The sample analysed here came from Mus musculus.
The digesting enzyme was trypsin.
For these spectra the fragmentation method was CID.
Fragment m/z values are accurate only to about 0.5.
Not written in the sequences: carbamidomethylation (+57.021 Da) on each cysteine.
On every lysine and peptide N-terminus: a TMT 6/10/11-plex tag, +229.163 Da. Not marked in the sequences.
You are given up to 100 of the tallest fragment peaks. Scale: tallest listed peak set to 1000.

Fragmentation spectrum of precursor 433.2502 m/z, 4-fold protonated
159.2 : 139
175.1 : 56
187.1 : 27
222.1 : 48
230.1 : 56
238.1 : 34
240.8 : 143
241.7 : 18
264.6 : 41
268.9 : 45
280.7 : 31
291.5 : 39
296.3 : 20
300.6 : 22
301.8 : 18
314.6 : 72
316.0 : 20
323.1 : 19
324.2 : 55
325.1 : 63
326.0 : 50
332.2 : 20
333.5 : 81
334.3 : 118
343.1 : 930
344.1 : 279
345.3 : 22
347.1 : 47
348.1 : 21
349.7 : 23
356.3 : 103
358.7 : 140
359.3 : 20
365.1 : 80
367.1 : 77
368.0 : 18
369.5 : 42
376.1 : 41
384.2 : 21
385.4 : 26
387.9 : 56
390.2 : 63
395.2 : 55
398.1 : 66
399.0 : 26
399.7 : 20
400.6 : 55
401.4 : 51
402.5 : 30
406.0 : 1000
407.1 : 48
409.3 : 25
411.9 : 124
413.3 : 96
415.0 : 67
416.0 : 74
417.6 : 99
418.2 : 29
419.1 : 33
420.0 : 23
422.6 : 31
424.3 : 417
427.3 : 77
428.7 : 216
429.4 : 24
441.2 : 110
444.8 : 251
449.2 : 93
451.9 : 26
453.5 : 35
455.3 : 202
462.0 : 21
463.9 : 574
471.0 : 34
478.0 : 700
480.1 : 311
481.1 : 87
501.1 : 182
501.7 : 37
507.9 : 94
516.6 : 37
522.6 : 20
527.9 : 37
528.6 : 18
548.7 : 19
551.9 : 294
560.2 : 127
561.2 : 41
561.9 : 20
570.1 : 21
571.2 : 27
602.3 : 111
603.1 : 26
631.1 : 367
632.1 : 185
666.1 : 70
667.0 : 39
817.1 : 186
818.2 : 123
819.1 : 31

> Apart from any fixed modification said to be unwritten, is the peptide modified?
No, none to report.

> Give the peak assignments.
551.9 → y8++
444.8 → y6++
455.3 → y10+++
602.3 → y9++
441.2 → b6-H2O++
507.9 → b7++

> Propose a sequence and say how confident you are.
HCTTLGDALRK (secure)